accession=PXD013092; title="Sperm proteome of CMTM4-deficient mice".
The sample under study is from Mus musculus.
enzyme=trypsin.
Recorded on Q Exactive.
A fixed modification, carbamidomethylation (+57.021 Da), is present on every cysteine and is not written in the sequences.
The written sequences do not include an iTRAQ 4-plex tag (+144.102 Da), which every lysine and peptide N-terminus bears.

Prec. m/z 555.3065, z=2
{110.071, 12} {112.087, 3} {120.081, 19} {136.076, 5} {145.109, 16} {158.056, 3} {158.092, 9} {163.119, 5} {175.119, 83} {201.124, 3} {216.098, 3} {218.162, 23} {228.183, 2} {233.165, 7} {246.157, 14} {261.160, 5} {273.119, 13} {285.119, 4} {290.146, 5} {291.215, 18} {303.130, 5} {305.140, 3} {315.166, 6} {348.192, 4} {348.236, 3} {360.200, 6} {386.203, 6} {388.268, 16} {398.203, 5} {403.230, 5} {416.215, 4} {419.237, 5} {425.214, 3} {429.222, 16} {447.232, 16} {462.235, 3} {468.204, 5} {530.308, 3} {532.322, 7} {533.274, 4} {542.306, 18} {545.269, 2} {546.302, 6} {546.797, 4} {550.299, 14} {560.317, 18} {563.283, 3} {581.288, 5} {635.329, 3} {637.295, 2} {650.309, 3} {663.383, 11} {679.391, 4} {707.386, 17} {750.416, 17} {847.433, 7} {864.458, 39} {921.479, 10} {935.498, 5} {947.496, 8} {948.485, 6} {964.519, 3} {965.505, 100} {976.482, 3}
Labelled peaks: 175.119 (y1), 290.146 (y2), 403.230 (y3), 550.299 (y4), 663.383 (y5), 750.416 (y6), 864.458 (y7), 246.157 (b1), 360.200 (b2), 447.232 (b3), 560.317 (b4), 707.386 (b5), 935.498 (b7), 158.092 (y1-NH3), 273.119 (y2-NH3), 386.203 (y3-NH3), 533.274 (y4-NH3), 847.433 (y7-NH3), 429.222 (b3-H2O), 542.306 (b4-H2O), 218.162 (a1), 419.237 (a3), 532.322 (a4), 679.391 (a5), 546.302 (precursor-H2O^2), 546.797 (precursor-NH3^2), 201.124 (int. SL), 233.165 (int. LF-CO), 261.160 (int. LF), 315.166 (int. NSL), 348.192 (int. SLF), 462.235 (int. NSLF), 112.087 (imm. R-NH3), 120.081 (imm. F), 145.109 (tag ion)
Possible peptides:
  TNSLFIDR	0.99
Modified residues: only the fixed ones
Formula: C46[13C]3H80N13[15N]O15
Error: -1.3 ppm
Share of listed intensity explained: 64%
Backbone bonds with an ion: 7 of 7
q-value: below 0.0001
Measured neutral mass: 1108.598 Da